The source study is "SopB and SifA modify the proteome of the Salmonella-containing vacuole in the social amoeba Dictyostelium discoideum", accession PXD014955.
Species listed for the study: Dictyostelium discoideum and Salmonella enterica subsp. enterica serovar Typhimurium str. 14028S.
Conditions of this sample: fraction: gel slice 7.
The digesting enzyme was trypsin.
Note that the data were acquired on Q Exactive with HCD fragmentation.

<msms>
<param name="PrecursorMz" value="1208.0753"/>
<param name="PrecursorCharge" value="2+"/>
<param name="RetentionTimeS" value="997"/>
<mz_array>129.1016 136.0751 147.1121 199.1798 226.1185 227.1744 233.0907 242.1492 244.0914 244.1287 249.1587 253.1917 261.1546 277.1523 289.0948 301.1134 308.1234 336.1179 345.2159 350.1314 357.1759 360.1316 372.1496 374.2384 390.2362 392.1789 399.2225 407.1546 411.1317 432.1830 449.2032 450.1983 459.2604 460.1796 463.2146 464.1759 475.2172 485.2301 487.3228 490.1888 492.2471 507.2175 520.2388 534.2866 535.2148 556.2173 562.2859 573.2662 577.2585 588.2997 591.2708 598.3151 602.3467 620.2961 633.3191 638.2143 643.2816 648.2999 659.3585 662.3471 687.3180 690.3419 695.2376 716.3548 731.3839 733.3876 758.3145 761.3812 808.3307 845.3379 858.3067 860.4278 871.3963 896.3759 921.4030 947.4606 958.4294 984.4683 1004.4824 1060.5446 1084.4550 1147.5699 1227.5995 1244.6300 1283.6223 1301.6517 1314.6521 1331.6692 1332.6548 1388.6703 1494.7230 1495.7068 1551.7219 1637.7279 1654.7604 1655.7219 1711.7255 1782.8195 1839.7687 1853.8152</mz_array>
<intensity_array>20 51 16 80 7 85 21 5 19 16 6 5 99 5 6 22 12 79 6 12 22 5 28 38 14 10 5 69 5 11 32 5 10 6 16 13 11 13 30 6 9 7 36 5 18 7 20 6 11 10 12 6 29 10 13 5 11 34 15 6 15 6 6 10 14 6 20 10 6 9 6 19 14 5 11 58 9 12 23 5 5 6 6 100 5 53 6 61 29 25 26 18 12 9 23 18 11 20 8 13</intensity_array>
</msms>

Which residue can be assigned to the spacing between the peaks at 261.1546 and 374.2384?
Observed 113.0838, residue mass 113.0841, matched to leucine or isoleucine (L/I).

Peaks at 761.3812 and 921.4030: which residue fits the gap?
The gap equals 160.0218 and corresponds to cysteine (C) with carbamidomethylation, which has a residue mass of 160.0306.

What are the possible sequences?
IIYD[+57.0215]AGAC[+57.0215]YSPSISEEDLINK
Posterior probability: 90%

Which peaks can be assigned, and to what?
129.1016 y1-H2O; 136.0751 immonium Y; 147.1121 y1; 199.1798 a2; 227.1744 b2; 244.0914 int(D[+57.0215]A); 244.1287 y2-NH3; 249.1587 int(IY-CO); 261.1546 y2; 277.1523 int(IY); 289.0948 int(GAC[+57.0215]); 301.1134 int(D[+57.0215]AG); 308.1234 int(YD[+57.0215]-CO); 336.1179 int(YD[+57.0215]); 360.1316 int(AGAC[+57.0215]); 372.1496 int(D[+57.0215]AGA); 374.2384 y3; 390.2362 b3; 407.1546 int(YD[+57.0215]A); 411.1317 int(C[+57.0215]YS); 449.2032 int(IYD[+57.0215]); 464.1759 int(YD[+57.0215]AG); 487.3228 y4; 520.2388 int(IYD[+57.0215]A); 534.2866 a4; 562.2859 b4; 602.3467 y5; 633.3191 b5; 662.3471 a6; 690.3419 b6; 731.3839 y6; 733.3876 a7; 761.3812 b7; 860.4278 y7; 921.4030 b8; 947.4606 y8; 1060.5446 y9; 1084.4550 b9; 1147.5699 y10; 1227.5995 y11-NH3; 1244.6300 y11; 1314.6521 y12-NH3; 1331.6692 y12; 1494.7230 y13; 1637.7279 y14-NH3; 1654.7604 y14; 1782.8195 y16

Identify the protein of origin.
Large ribosomal subunit protein uL10 (rplp0, P22685, Dictyostelium discoideum), residues 190 to 210.